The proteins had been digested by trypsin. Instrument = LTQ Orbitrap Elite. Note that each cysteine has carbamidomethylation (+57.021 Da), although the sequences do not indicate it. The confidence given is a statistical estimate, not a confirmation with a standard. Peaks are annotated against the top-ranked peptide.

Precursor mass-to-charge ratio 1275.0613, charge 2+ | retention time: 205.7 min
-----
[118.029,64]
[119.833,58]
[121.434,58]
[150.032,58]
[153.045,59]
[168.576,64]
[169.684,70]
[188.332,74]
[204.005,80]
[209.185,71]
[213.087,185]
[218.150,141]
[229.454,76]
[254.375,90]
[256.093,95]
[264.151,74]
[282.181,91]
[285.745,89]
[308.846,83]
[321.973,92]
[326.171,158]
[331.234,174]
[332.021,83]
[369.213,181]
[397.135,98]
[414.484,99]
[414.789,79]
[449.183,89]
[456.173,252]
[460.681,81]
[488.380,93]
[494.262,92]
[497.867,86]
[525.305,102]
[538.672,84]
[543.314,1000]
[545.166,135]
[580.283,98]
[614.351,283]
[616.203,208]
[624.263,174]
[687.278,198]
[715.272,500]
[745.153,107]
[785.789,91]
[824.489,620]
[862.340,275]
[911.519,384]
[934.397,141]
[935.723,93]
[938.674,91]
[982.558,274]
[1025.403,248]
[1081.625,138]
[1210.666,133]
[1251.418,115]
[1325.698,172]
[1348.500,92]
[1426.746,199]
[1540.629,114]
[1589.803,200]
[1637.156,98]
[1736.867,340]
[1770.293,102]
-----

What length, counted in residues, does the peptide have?
23 residues long.

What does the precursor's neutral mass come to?
With 1.00728 as the proton mass, (m/z − 1.00728) × 2 = 2548.108 Da.

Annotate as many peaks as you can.
mz,ion
218.150,y2
331.234,y3
543.314,y5
614.351,y6
824.489,y8
911.519,y9
982.558,y10
1081.625,y11
1210.666,y12
1325.698,y13
1426.746,y14
1589.803,y15
1736.867,y16
525.305,y5-H2O
456.173,b5-H3PO4
616.203,b6-H3PO4
715.272,b7-H3PO4
862.340,b8-H3PO4
1025.403,b9-H3PO4
1540.629,b14-H3PO4
213.087,int(PD)
282.181,int(PLA)
326.171,int(PDL)
369.213,int(ASPL)
494.262,int(PLAPD)

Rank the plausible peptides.
AGS[Phospho]EECVFYTDEVASPLAPDLAK (99%)

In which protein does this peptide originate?
Protein MTSS 2 (Mtss2, Q6P9S0), residues 573 to 595.

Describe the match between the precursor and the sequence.
Against the calculated m/z of 1275.0613, the error is 0.0 ppm.

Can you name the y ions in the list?
y2, y3, y5, y6, y8, y9, y10, y11, y12, y13, y14, y15 and y16.

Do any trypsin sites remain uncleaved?
Count: 0.